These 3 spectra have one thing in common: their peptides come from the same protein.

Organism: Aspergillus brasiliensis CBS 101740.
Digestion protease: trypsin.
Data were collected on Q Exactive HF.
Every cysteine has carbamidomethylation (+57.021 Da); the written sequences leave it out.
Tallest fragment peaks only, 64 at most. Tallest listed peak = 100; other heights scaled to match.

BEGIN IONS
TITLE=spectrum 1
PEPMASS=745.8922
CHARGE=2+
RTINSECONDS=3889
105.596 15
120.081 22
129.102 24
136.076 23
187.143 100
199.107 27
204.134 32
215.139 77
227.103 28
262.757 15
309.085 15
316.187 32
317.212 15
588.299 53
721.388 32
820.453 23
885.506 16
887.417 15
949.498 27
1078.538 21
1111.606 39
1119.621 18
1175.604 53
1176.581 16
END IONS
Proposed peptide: TLTPEEVSAM(ox)VLGK (confidence 99%)
Peak identities: 204.134 -> y2, 721.388 -> y7, 820.453 -> y8, 949.498 -> y9, 1078.538 -> y10, 1175.604 -> y11, 588.299 -> y11(2+), 215.139 -> b2, 316.187 -> b3, 129.102 -> y1-H2O, 885.506 -> y9-CH4SO, 187.143 -> a2, 199.107 -> int. TP, 227.103 -> int. PE

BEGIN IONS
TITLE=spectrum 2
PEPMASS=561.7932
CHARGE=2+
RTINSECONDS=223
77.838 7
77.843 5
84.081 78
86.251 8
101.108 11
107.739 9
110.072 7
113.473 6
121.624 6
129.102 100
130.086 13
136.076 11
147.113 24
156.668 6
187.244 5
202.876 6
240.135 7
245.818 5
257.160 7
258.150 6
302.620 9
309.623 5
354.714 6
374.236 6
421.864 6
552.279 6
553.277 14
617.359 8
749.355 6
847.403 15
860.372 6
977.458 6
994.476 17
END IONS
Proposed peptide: KFDDKDVQK (confidence 99%)
Peak identities: 147.113 -> y1, 374.236 -> y3, 617.359 -> y5, 847.403 -> y7, 994.476 -> y8, 749.355 -> b6, 129.102 -> y1-H2O, 130.086 -> y1-NH3, 257.160 -> y2-H2O, 977.458 -> y8-NH3, 101.108 -> a1, 553.277 -> parent-NH3(2+), 84.081 -> imm(K-NH3)

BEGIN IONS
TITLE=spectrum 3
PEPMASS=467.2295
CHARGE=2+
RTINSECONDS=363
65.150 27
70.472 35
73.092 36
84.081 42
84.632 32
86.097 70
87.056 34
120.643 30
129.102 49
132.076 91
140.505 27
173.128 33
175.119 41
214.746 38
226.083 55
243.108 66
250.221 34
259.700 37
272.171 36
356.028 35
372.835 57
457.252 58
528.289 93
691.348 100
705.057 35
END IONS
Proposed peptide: NQYAANPR (confidence 99%)
Peak identities: 175.119 -> y1, 272.171 -> y2, 457.252 -> y4, 528.289 -> y5, 691.348 -> y6, 243.108 -> b2, 226.083 -> b2-NH3, 87.056 -> a1

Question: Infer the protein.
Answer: Endoplasmic reticulum chaperone BIP (ASPBRDRAFT_25437, A0A1L9V1X6).

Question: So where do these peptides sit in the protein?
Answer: NQYAANPR (102-109), KFDDKDVQK (122-130), TLTPEEVSAMVLGK (158-171).

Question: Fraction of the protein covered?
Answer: The covered part amounts to 31 of 672 residues (5%).